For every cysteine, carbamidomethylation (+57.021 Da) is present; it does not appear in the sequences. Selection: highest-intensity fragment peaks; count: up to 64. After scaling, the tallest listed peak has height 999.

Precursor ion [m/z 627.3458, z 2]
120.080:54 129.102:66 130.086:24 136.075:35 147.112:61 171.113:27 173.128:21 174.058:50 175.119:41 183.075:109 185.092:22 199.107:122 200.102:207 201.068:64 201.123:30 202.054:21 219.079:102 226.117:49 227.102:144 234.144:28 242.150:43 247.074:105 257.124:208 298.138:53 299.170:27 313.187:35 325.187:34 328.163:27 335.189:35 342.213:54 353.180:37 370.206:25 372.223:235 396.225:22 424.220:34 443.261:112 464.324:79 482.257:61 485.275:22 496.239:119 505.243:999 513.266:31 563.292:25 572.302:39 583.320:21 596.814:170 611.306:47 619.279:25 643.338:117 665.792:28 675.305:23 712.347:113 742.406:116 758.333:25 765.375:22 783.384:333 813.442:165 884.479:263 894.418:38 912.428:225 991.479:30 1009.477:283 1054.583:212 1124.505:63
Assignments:
147.112  y1
372.223  y3
443.261  y4
572.302  y5
643.338  y6
742.406  y7
813.442  y8
884.479  y9
1054.583  y11
200.102  b2
257.124  b3
370.206  b4
129.102  y1-H2O
130.086  y1-NH3
183.075  b2-NH3
353.180  b4-NH3
424.220  b5-NH3
342.213  a4
242.150  internal-GLA
298.138  internal-EAP
299.170  internal-QGL
313.187  internal-GLAA
Peptide: AQGLAAVAEAPQK
Est. probability: 99%
Alternative assignments: none found
Mods: none
Molecular formula: C54H92N16O18
Calculated mass: 1252.6776 Da
Precursor error: -0.4 ppm
Explained intensity: 37%
Neutral mass: 1252.677 Da

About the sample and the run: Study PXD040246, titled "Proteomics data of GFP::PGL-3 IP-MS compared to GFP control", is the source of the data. The biological material was derived from Caenorhabditis elegans. Recorded for this sample: material: embryos; treatment: heat stress (26 °C); extract: GFP-Trap immunoprecipitation. Digestion protease: trypsin. Fragmentation by HCD; spectra measured on Orbitrap Exploris 480.